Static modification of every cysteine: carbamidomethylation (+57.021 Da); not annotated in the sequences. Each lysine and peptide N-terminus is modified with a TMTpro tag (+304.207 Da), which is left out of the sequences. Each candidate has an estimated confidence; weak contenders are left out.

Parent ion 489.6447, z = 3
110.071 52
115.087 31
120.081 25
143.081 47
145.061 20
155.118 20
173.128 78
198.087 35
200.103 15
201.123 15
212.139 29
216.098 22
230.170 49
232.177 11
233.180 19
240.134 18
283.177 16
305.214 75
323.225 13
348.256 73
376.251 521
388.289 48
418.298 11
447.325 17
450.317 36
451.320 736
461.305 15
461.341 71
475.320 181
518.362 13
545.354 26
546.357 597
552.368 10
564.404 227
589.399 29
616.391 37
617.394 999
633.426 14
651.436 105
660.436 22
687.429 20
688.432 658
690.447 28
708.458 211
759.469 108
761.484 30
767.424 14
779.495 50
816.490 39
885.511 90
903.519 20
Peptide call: AVAAAAGSLK (high, 99%)
Formula: C53[13C]14H117N13[15N]4O18
Monoisotopic mass: 1465.9114 Da
Precursor mass error: +0.6 ppm
Explained intensity: 90%
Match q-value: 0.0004
Neutral mass: 1465.912 Da
Ion assignments: 617.394 b4+ | 451.320 y1+ | 688.432 b5+ | 546.357 b3+ | 376.251 b1+ | 564.404 y2+ | 708.458 y4+ | 475.320 b2+ | 759.469 b6+ | 651.436 y3+ | 885.511 b8-H2O+ | 173.128 SL-CO internal | 305.214 intact tag | 348.256 a1+ | 779.495 y5+ | 143.081 AA internal | 816.490 b7+ | 198.087 AGS-H2O internal | 115.087 AA-CO internal | 761.484 y5-H2O+ | 589.399 a4+ | 690.447 y4-H2O+ | 660.436 a5+ | 216.098 AGS internal | 903.519 b8+ | 145.061 GS internal | 447.325 a2+ | 201.123 SL internal | 200.103 AAG internal | 633.426 y3-H2O+ | 518.362 a3+

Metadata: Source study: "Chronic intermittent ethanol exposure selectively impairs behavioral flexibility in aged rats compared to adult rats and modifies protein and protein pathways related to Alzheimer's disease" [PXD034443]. Material from Rattus norvegicus was analysed. The sample: material: hippocampus; time: young adult (8 weeks old at start); tmt mix: ethanol gavage and water gavage rats; fraction: 13. Enzyme: trypsin. The experiment used Q Exactive HF as its mass spectrometer.